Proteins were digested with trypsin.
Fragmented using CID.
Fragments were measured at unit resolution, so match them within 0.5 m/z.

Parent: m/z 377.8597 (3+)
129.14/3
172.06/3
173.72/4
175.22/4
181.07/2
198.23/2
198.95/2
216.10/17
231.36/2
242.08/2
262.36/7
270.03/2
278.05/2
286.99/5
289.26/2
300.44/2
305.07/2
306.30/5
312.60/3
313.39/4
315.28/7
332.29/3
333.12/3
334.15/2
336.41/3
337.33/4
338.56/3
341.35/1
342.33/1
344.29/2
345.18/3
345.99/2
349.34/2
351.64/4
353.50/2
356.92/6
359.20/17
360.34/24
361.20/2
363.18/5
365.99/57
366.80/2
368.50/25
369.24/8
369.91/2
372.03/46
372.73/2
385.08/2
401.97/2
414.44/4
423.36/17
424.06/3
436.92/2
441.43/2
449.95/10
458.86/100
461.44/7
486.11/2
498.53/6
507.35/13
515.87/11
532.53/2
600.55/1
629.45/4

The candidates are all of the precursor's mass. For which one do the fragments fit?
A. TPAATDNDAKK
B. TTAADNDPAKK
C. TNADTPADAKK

The peptide is TNADTPADAKK (C). b and y ion matches: 8 for A, 5 for B and 15 for C.

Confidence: near certain, 99%
Peak labels: 458.86 = y9++, 365.99 = y7++, 372.03 = p-H2O+++, 216.10 = b2, 423.36 = y8++, 515.87 = y10++, 449.95 = y9-H2O++, 315.28 = y6++, 286.99 = b3, 629.45 = y6